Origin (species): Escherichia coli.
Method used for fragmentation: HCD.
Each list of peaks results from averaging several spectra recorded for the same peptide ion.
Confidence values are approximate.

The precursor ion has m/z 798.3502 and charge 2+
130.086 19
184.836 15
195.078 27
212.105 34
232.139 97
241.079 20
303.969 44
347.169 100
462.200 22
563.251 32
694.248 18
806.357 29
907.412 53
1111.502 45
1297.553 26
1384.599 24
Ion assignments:
347.169,y3
232.139,y2
907.412,y9
1111.502,y11
212.105,b2
563.251,y5
806.357,y8
195.078,b2-NH3
1297.553,y13
1384.599,y14
462.200,y4
Leading candidate: NPSGEGFTSGVTN[+0.9840]N[+0.9840]GR
Est. probability: 99%
Elemental formula: C64H98N20O28
Theoretical neutral mass: 1594.6859 Da
Bonds covered: 9 of 15
Protein: Outer membrane porin C (ompC, P06996)
Location: 176-191
Species: Escherichia coli